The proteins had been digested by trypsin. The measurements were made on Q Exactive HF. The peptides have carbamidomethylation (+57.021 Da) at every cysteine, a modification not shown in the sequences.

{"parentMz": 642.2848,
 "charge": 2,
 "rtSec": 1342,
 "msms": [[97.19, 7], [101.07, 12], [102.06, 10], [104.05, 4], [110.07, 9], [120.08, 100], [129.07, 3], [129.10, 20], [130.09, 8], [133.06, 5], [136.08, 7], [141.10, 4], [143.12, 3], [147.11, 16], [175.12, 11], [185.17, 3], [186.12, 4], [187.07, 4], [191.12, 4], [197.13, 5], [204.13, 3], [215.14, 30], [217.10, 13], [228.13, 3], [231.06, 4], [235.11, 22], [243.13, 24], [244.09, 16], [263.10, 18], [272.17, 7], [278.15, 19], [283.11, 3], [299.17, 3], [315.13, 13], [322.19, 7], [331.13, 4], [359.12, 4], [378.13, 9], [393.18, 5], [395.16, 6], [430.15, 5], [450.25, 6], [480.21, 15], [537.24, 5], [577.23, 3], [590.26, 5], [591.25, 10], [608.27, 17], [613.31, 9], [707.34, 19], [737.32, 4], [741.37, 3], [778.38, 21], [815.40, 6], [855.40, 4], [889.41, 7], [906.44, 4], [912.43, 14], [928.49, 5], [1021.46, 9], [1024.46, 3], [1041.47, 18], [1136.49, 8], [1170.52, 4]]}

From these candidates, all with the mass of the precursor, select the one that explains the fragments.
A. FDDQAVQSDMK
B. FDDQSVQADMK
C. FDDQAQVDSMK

The answer is A. The number of matched b and y ions is 13 for A, 9 for B and 11 for C.

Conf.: secure
Peak assignments:
Imm-F: 120.08
a2: 235.11
y7: 778.38
y1-H2O: 129.10
y2: 278.15
y6: 707.34
b2: 263.10
y5: 608.27
internal DQ: 244.09
y1: 147.11
y4: 480.21
internal DQA: 315.13
Imm-Q: 101.07
y5-NH3: 591.25
y9: 1021.46
b3: 378.13
y10: 1136.49
y1-NH3: 130.09
y8-NH3: 889.41
y5-H2O: 590.26
y3: 393.18
internal DDQ: 359.12
internal DD: 231.06
Imm-M: 104.05
internal QSD: 331.13
y8: 906.44
internal VQ: 228.13
internal QAV: 299.17
b5: 577.23